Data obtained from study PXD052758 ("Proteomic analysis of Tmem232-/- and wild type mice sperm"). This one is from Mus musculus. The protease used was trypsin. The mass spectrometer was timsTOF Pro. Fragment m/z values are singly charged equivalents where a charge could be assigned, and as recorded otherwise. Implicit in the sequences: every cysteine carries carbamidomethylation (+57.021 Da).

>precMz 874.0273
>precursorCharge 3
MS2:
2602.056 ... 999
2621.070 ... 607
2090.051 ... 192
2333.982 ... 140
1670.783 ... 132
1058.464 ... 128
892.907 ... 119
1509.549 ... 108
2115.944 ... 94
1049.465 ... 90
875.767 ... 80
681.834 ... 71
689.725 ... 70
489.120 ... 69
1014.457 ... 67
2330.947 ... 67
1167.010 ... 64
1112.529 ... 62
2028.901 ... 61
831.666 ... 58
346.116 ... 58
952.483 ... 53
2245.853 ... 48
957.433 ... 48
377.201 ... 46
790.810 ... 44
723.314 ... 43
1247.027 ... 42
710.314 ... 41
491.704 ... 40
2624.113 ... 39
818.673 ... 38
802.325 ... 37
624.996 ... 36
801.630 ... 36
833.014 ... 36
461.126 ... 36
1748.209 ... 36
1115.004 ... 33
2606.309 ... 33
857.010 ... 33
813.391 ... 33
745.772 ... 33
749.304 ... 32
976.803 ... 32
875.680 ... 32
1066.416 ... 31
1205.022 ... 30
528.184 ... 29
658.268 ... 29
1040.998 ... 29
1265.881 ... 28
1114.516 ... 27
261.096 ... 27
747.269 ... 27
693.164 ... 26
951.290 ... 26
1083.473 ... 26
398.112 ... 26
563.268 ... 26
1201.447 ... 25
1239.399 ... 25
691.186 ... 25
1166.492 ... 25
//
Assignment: QCGCSDQDGSYHLLGESWYTEK
Match probability: 90%
Other contenders: none in contention
Elemental formula: C110H158N30O41S2; Theoretical neutral mass: 2619.0642 Da; Precursor mass error: -1.6 ppm; Bond coverage: 9 of 21; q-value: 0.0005; Neutral mass: 2619.060 Da
Marked peaks: 346.12 b3 | 377.20 y3 | 489.12 b4-17 | 491.70 y8-17^2+ | 681.83 y11^2+ | 689.73 b12-17^2+ | 691.19 b6-17 | 745.77 b13-18^2+ | 802.33 b14-18^2+ | 813.39 y6 | 892.91 y15^2+ | 951.29 b8 | 1014.46 y17^2+ | 1049.47 y18-17^2+ | 1112.53 y9 | 1166.49 y20^2+